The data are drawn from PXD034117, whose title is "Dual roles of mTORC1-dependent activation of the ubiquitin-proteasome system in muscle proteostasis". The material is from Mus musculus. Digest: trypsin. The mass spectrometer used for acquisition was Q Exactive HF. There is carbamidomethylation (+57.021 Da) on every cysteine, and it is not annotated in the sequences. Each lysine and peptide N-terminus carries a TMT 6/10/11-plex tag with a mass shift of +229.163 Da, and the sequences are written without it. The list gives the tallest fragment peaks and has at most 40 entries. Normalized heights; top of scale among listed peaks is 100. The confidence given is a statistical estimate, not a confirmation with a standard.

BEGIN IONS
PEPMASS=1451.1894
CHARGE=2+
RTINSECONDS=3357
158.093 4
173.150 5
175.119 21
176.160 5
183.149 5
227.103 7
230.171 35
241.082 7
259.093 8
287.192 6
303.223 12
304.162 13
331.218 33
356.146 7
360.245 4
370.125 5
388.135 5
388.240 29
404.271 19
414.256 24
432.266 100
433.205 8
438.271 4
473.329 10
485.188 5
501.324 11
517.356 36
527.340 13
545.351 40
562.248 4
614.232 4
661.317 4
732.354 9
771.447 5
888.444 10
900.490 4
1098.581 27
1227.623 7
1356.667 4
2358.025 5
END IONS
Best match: TTIPEEEEEEEEEPIGVAVEEER
Confidence: very strong, 99%
Calculated mass: 2900.3501 Da | Precursor error: +4.9 ppm | Cleavages seen: 15 of 22 | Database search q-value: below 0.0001 | Species: Mus musculus
Identified fragments: 158.093 [y1-NH3], 175.119 [y1], 227.103 [int(PE)], 230.171 [cleaved tag], 241.082 [int(EE-H2O)], 259.093 [int(EE)], 303.223 [a1], 304.162 [y2], 331.218 [b1], 356.146 [int(PEE)], 370.125 [int(EEE-H2O)], 388.135 [int(EEE)], 404.271 [a2], 414.256 [b2-H2O], 432.266 [b2], 433.205 [y3], 438.271 [int(PIGVA)], 485.188 [int(PEEE)], 517.356 [a3], 527.340 [b3-H2O], 545.351 [b3], 562.248 [y4], 614.232 [int(PEEEE)], 661.317 [y5], 732.354 [y6], 771.447 [b5], 888.444 [y8], 900.490 [b6], 1098.581 [y10], 1227.623 [y11], 1356.667 [y12]